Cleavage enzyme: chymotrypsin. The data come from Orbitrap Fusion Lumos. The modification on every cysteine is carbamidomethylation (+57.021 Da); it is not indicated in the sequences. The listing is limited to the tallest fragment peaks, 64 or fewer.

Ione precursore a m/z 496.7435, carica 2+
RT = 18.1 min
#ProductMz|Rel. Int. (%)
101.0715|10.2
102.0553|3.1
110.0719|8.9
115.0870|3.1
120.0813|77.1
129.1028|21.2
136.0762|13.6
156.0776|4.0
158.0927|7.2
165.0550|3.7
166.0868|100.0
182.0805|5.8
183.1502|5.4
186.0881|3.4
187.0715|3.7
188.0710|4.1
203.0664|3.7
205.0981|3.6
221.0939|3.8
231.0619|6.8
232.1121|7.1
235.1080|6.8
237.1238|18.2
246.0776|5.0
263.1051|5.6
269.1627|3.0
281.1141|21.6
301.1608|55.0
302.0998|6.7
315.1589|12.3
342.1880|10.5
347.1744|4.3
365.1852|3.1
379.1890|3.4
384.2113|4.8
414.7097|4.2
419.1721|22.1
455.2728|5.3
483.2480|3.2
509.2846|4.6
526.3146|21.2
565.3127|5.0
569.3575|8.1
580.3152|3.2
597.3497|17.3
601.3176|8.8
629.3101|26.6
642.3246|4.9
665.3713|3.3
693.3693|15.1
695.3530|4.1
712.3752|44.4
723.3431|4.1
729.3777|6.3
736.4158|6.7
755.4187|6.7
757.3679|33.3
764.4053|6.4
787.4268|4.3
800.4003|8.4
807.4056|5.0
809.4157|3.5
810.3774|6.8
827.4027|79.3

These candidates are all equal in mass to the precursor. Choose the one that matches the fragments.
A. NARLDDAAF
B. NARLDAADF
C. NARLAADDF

NARLAADDF, labeled C. Matched ions (b and y): 7 for A, 8 for B and 10 for C.

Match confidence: secure, 99%
Peaks accounted for: 120.0813 is Imm-F, 158.0927 is a2+, 166.0868 is y1+, 186.0881 is b2+, 187.0715 is AD internal, 203.0664 is DD-CO internal, 231.0619 is DD internal, 263.1051 is y2-H2O+, 281.1141 is y2+, 302.0998 is ADD internal, 342.1880 is b3+, 455.2728 is b4+, 509.2846 is b5-NH3+, 526.3146 is b5+, 569.3575 is a6+, 597.3497 is b6+, 695.3530 is b7-NH3+, 712.3752 is b7+, 807.4056 is y7+, 810.3774 is b8-NH3+, 827.4027 is b8+